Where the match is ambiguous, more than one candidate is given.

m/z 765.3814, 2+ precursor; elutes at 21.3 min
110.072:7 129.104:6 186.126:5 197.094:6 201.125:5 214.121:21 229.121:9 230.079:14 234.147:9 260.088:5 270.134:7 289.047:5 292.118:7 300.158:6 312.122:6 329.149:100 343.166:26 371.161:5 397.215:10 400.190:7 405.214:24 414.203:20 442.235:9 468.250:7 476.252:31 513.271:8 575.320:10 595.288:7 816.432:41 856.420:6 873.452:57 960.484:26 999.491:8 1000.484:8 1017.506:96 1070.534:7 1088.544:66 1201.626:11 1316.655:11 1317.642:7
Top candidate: VNDLAGSGPGSVAGNSK
Confidence in the match: almost certain
Lower-ranked matches: none found
Modifications: none | Elemental formula: C62H104N20O25 | Error: +0.1 ppm | Explained intensity: 90% | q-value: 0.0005 | Protein: Uncharacterized protein, isoform C (Rer1, A0A140SRF8) | Protein positions: 187-203 | Species: Drosophila melanogaster
Fragment matches:
- 234.147: y2
- 405.214: y4
- 476.252: y5
- 575.320: y6
- 816.432: y9
- 873.452: y10
- 960.484: y11
- 1017.506: y12
- 1088.544: y13
- 1201.626: y14
- 1316.655: y15
- 214.121: b2
- 329.149: b3
- 442.235: b4
- 513.271: b5
- 129.104: y1-H2O
- 856.420: y10-NH3
- 999.491: y12-H2O
- 1000.484: y12-NH3
- 1070.534: y13-H2O
- 197.094: b2-NH3
- 312.122: b3-NH3
- 186.126: a2
- 201.125: int(DL-CO)
- 229.121: int(DL)
- 230.079: int(ND)
- 300.158: int(DLA)
- 343.166: int(NDL)
- 414.203: int(NDLA)

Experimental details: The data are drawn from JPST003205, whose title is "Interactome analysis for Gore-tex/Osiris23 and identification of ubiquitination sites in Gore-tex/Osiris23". Sample organism: Drosophila melanogaster. Sample details: strain: Schneider 2 (S2) cells; material: cultured cells; medium: Sf-900II serum-free medium. Digestion was done with trypsin.